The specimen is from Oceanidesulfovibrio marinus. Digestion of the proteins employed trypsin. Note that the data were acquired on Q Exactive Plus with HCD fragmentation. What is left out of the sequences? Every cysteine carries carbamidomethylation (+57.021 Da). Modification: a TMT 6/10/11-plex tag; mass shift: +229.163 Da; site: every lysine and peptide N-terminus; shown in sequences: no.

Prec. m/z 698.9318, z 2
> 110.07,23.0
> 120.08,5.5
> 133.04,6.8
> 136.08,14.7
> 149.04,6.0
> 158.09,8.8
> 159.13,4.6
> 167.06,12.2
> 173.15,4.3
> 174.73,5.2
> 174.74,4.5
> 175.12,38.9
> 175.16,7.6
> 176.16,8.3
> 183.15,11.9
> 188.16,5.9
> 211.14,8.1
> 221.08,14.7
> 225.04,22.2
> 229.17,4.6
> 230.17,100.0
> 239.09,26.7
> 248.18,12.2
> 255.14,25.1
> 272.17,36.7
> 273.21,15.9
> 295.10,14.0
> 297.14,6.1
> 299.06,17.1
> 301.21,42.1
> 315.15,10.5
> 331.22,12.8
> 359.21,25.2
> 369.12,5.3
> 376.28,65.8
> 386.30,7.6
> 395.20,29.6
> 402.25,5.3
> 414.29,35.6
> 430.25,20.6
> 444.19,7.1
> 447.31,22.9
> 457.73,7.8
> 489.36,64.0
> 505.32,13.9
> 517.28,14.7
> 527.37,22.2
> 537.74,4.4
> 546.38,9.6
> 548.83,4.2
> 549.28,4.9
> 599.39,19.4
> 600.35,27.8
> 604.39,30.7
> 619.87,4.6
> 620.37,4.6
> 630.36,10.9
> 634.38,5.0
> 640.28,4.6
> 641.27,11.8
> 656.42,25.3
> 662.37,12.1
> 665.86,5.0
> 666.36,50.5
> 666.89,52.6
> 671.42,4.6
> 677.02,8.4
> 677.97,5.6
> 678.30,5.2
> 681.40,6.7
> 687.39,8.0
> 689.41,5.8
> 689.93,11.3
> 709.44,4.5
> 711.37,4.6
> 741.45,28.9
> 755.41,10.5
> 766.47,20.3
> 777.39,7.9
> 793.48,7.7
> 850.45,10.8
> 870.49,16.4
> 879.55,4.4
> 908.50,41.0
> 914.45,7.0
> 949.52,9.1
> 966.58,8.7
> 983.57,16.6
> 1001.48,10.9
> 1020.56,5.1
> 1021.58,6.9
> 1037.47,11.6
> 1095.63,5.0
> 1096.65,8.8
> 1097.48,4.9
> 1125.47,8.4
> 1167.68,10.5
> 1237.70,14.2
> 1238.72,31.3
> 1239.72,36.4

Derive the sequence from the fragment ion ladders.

The precursor at m/z 698.9318 with charge 2+ has a neutral mass of 1395.849 Da.

Reading from the C-terminal end, the y series starts at water plus a proton (19.018):
y1 376.28: +357.26 = K(+229.16)
y2 489.36: +113.08 = L/I
y3 604.39: +115.03 = D
y4 741.45: +137.06 = H
y5 870.49: +129.04 = E
y6 983.57: +113.08 = L/I
y7 1096.65: +113.08 = L/I
Subtracting the last y ion from MH+: 300.21 = A with the terminal +229.16

b series, read from the N-terminus, starting from a proton (1.007):
b1 301.21: +300.20 = A with the terminal +229.16
b2 414.29: +113.08 = L/I
b3 527.37: +113.08 = L/I
b4 656.42: +129.05 = E
b5 793.48: +137.06 = H
b6 908.50: +115.02 = D
b7 1021.58: +113.08 = L/I
MH+ minus water minus the last b ion: 357.27 = K(+229.16)

For the matched peptide, AILEHDLK, the calculated mass is 1395.849 Da. The masses do not tell L from I, so that choice is not read from the ladders.

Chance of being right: 0.99
Ion assignments: 376.28 y1; 489.36 y2; 604.39 y3; 741.45 y4; 870.49 y5; 983.57 y6; 1096.65 y7; 548.83 y7²⁺; 301.21 b1; 414.29 b2; 527.37 b3; 656.42 b4; 793.48 b5; 908.50 b6; 1021.58 b7; 273.21 a1; 386.30 a2; 689.93 precursor-H2O²⁺; 110.07 imm(H); 230.17 tag ion
Probably co-isolated: AESIGYVAK [z=2] - 430.25 b2; 447.31 y2; 517.28 b3; 546.38 y3; 630.36 b4; 687.39 b5; 709.44 y4; 766.47 y5; 850.45 b6; 879.55 y6; 949.52 b7; 966.58 y7; 1020.56 b8; 1095.63 y8